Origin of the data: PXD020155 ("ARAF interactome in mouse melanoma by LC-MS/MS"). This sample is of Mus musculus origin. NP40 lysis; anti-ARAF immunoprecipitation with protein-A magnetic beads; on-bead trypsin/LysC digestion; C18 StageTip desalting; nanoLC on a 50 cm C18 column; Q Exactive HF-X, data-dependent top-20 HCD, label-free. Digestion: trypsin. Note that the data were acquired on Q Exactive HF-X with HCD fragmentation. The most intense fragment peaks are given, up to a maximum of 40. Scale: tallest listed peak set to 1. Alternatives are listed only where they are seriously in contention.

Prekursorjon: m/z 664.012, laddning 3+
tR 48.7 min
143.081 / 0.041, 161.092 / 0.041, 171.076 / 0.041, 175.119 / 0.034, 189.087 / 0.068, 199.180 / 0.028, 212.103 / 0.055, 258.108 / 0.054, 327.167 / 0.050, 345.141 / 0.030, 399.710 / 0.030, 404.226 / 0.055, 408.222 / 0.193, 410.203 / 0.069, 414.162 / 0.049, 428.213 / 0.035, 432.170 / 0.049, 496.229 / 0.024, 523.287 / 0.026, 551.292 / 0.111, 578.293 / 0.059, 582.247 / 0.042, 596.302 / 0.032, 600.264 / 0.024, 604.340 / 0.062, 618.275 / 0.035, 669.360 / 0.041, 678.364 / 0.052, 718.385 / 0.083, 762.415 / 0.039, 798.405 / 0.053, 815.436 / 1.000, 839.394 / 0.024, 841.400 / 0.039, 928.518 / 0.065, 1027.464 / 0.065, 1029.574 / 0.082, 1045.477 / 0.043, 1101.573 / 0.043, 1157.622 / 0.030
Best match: VEAQLQELQVKFSEGER
P(correct): 80%
Next best: none close
Marked peaks:
143.081 / 0.041 (?), 161.092 / 0.041 (?), 171.076 / 0.041 (?), 175.119 / 0.034 (y1), 189.087 / 0.068 (?), 199.180 / 0.028 (?), 212.103 / 0.055 (?), 258.108 / 0.054 (int QE), 327.167 / 0.050 (?), 345.141 / 0.030 (?), 399.710 / 0.030 (?), 404.226 / 0.055 (?), 408.222 / 0.193 (?), 410.203 / 0.069 (b4-H2O), 414.162 / 0.049 (?), 428.213 / 0.035 (b4), 432.170 / 0.049 (?), 496.229 / 0.024 (?), 523.287 / 0.026 (b5-H2O), 551.292 / 0.111 (?), 578.293 / 0.059 (?), 582.247 / 0.042 (?), 596.302 / 0.032 (?), 600.264 / 0.024 (?), 604.340 / 0.062 (?), 618.275 / 0.035 (?), 669.360 / 0.041 (b6), 678.364 / 0.052 (?), 718.385 / 0.083 (?), 762.415 / 0.039 (?), 798.405 / 0.053 (b7), 815.436 / 1.000 (b14++), 839.394 / 0.024 (?), 841.400 / 0.039 (?), 928.518 / 0.065 (?), 1027.464 / 0.065 (?), 1029.574 / 0.082 (?), 1045.477 / 0.043 (?), 1101.573 / 0.043 (?), 1157.622 / 0.030 (?)